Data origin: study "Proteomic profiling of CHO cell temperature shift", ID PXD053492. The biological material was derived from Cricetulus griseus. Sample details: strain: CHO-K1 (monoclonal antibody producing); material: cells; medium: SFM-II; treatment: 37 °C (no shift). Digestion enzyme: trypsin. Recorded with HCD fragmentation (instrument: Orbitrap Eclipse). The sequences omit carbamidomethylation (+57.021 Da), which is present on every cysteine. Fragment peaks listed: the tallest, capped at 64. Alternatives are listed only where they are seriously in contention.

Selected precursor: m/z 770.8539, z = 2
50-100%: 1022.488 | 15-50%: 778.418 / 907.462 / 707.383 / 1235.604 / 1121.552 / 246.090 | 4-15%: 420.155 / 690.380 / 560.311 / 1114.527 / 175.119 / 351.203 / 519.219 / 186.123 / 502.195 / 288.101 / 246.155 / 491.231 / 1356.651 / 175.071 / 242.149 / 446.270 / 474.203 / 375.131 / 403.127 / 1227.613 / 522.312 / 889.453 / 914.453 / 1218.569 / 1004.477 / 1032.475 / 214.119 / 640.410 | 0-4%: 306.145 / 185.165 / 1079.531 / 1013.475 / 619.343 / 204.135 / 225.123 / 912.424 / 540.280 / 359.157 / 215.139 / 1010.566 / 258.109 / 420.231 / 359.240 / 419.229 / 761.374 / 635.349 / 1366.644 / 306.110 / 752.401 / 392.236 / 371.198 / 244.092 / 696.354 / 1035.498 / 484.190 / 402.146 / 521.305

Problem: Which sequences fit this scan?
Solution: SSMNVDEAFNSLAR
Conf.: 99%

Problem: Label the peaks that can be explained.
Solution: 175.071 (b2), 175.119 (y1), 186.123 (internal-NV-CO), 214.119 (internal-NV), 246.090 (internal-MN), 246.155 (y2), 288.101 (b3-H2O), 306.110 (b3), 359.240 (y3), 402.146 (b4-H2O), 403.127 (b4-NH3), 420.155 (b4), 446.270 (y4), 491.231 (a5), 502.195 (b5-NH3), 519.219 (b5), 560.311 (y5), 707.383 (y6), 778.418 (y7), 889.453 (y8-H2O), 907.462 (y8), 1004.477 (y9-H2O), 1022.488 (y9), 1121.552 (y10), 1218.569 (y11-NH3), 1235.604 (y11), 1366.644 (y12)

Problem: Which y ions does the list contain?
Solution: y1, y2, y3, y4, y5, y6, y7, y8, y9, y10, y11 and y12.

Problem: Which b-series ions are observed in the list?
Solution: b2, b3, b4 and b5.